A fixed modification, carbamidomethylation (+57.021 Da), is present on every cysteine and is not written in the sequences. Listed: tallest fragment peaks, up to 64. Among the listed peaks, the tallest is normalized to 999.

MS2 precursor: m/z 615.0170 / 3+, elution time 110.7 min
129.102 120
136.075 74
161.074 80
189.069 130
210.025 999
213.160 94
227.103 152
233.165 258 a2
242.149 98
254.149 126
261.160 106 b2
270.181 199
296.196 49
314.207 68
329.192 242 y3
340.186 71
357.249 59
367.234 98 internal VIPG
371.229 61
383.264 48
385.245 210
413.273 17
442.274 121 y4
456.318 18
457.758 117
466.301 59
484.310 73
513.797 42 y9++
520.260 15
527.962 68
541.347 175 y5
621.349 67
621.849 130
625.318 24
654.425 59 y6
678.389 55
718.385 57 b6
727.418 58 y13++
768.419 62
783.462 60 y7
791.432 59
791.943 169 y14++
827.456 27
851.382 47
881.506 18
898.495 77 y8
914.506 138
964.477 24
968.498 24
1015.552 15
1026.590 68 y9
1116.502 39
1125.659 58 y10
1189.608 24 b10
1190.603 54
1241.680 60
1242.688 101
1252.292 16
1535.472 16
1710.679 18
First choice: FLESQIVKDEIVIPGR (confidence 99%)
PTMs: none | Elemental formula: C84H139N21O25 | Calculated mass: 1842.0251 Da | Precursor error: +2.2 ppm | Intensity explained: 29% | Cleavages seen: 10 of 15 | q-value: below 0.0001 | Order not fixed by the main ion series: F1-L2, S4-I6, P14-R16

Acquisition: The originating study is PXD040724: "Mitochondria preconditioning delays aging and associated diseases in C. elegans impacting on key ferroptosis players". Sample organism: Caenorhabditis elegans. The study asks whether mild iron depletion, through frataxin silencing or the iron chelator bipyridine, protects C. elegans against hypoxia-, age- and proteotoxicity-induced neuromuscular decline, possibly by counteracting ferroptosis. Proteomics of worm lysates was used to examine the mechanism. Conditions of this sample: material: whole worms; extract: tryptic digest of worm lysate. Proteolytic enzyme: trypsin. The instrument used was Q Exactive.